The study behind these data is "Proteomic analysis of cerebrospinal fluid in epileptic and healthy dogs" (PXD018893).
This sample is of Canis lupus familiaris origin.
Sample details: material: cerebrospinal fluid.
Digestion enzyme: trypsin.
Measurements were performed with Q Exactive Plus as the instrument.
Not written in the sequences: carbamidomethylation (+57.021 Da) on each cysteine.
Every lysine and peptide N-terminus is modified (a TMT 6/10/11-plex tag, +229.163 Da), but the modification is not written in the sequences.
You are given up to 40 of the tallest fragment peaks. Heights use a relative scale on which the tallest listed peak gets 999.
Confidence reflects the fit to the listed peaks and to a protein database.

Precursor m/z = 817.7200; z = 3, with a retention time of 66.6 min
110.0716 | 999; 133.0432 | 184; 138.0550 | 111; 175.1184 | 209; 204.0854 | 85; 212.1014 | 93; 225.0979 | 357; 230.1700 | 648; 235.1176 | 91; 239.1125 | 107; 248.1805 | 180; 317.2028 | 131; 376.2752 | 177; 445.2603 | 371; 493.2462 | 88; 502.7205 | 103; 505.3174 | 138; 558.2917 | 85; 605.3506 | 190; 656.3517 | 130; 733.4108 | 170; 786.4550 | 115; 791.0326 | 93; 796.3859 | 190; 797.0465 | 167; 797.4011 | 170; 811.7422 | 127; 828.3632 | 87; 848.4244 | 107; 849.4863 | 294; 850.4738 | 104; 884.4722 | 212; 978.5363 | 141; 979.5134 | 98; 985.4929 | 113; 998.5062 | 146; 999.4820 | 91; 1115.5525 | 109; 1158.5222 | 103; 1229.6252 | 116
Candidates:
- SQPNLDNCPFHDQPHLM[Oxidation]R (fairly high, 90%)
Mods: oxidation on M17
Formula: C101[13C]4H160N31[15N]O32S2
Monoisotopic mass: 2450.1422 Da
Precursor error: -1.7 ppm
Share of listed intensity explained: 55%
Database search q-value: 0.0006
Observed mass: 2450.138 Da
Order taken from the database: P3-N4, L5-D6, P9-D12, Q13-M17
Peak annotations:
110.0716 immonium H
230.1700 tag ion
445.2603 b(2)
884.4722 b(6)
175.1184 y(1)
605.3506 y(5)-CH4SO
796.3859 prec-CH4SO³⁺
133.0432 immonium C(cam)
733.4108 y(6)-CH4SO
797.4011 y(6)
998.5062 b(7)
317.2028 b(1)
656.3517 b(4)
985.4929 y(8)-CH4SO
1158.5222 b(8)